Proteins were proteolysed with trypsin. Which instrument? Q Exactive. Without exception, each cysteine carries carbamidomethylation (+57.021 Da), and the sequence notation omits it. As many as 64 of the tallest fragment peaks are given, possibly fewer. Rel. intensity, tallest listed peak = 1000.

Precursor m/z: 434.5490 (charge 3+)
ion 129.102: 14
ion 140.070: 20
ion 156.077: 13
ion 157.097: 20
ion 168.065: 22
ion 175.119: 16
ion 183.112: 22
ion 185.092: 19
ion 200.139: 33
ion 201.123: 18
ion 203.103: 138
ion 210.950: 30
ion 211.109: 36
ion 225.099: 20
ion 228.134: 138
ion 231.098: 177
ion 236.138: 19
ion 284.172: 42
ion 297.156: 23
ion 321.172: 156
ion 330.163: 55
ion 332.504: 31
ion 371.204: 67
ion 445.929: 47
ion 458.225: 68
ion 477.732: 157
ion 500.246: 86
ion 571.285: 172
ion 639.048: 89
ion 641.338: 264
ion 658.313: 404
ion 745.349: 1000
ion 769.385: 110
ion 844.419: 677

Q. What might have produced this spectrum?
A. TEVQVSSAESHK (confident)

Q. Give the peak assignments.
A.
* 129.102 = y_1-H2O
* 200.139 = internal VQ-CO
* 203.103 = a_2
* 225.099 = internal SH
* 228.134 = internal VQ
* 231.098 = b_2
* 284.172 = y_2
* 330.163 = b_3
* 371.204 = y_3
* 458.225 = b_4
* 477.732 = y_9-H2O++
* 500.246 = y_4
* 571.285 = y_5
* 658.313 = y_6
* 745.349 = y_7
* 844.419 = y_8

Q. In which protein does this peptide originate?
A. Platelet endothelial cell adhesion molecule (PECAM1, P16284), residues 691 to 702.

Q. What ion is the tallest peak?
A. The peak at m/z 745.349 is y_7: the last 7 residues (SSAESHK), charge 1+.